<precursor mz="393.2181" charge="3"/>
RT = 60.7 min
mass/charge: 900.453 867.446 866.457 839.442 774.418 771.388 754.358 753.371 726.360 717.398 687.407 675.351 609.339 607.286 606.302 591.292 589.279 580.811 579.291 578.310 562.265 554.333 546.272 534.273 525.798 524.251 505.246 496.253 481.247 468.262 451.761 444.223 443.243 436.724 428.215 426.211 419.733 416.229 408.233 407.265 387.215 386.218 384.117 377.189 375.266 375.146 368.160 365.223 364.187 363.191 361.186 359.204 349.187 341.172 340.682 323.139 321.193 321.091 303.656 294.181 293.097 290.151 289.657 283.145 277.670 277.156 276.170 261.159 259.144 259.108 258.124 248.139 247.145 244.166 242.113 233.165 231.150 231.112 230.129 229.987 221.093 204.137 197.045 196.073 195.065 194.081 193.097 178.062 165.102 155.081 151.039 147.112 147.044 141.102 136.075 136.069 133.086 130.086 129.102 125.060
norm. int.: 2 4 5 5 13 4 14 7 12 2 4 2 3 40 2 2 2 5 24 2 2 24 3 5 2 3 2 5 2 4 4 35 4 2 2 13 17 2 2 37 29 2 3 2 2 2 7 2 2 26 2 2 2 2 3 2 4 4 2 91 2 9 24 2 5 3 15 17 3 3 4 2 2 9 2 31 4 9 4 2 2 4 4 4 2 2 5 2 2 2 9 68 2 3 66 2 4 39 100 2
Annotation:
| m/z | ion |
|---|---|
| 129.10 | y1-H2O |
| 130.09 | y1-NH3 |
| 136.08 | Imm-Y |
| 147.11 | y1 |
| 193.10 | int(GY-CO) |
| 204.14 | y3++ |
| 221.09 | int(GY) |
| 233.17 | int(FI-CO) |
| 248.14 | a2 |
| 258.12 | b2-H2O |
| 259.11 | b2-NH3 |
| 261.16 | int(FI) |
| 276.17 | y2-H2O |
| 277.16 | y2-NH3 |
| 277.67 | y4++ |
| 294.18 | y2 |
| 303.66 | b5-H2O++ |
| 349.19 | int(KGY) |
| 359.20 | y5++ |
| 368.16 | int(GYF) |
| 377.19 | b6-H2O++ |
| 386.22 | b3-H2O |
| 387.22 | parent-H2O+++ |
| 407.27 | y3 |
| 443.24 | b4-H2O |
| 444.22 | b4-NH3 |
| 451.76 | y7++ |
| 481.25 | int(GYFI) |
| 496.25 | int(FKGY) |
| 554.33 | y4 |
| 606.30 | b5-H2O |
| 607.29 | b5-NH3 |
| 717.40 | y5 |
| 753.37 | b6-H2O |
| 754.36 | b6-NH3 |
| 771.39 | b6 |
| 774.42 | y6 |
| 866.46 | b7-H2O |
| 867.45 | b7-NH3 |
Potential peptides:
1. QFKGYFIFK, 99%
Modifications: none; Mass error: -0.6 ppm; Protein: Serine/threonine-protein phosphatase 4 regulatory subunit 2 (PPP4R2, Q9NY27); Organism: Homo sapiens; Observed mass: 1176.632 Da

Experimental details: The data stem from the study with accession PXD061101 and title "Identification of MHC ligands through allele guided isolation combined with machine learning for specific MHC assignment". Organism(s): Homo sapiens. Sample conditions: strain: LP-1; material: cell line MHC class I immunopeptides; extract: 50% acetonitrile C18 elution. Data were acquired on peptides that had not been treated with a protease. The peptide ions were fragmented by HCD; the mass spectrometer was Q Exactive.